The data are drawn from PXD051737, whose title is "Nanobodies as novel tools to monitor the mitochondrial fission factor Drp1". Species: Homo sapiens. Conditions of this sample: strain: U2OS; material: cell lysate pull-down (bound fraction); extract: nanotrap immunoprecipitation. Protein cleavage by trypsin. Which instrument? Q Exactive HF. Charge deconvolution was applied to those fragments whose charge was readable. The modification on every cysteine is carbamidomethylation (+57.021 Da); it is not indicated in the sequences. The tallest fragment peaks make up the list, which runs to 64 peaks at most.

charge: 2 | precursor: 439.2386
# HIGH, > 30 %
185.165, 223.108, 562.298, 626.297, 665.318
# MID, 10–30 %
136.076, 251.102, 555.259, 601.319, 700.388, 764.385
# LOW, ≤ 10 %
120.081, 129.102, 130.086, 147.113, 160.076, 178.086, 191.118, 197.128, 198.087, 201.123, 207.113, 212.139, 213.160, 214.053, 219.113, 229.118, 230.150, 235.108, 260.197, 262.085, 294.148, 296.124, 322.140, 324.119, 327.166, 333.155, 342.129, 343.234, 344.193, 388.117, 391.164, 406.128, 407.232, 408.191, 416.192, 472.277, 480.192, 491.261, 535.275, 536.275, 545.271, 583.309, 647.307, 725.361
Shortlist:
#1 IVEEM[+15.9949]LK (almost certain)
Mods: oxidation on M5; Precursor mass error: -0.0 ppm; Backbone bonds with an ion: 6 of 6; Species: Homo sapiens; Neutral mass: 876.463 Da
Peak labels: 129.10 = y1-H2O, 130.09 = y1-NH3, 147.11 = y1, 185.17 = a2, 213.16 = b2, 260.20 = y2, 343.23 = y3-CH4SO, 388.12 = int EEM[+15.9949]-H2O, 406.13 = int EEM[+15.9949], 407.23 = y3, 472.28 = y4-CH4SO, 536.28 = y4, 601.32 = y5-CH4SO, 647.31 = y5-H2O, 665.32 = y5, 700.39 = y6-CH4SO, 764.39 = y6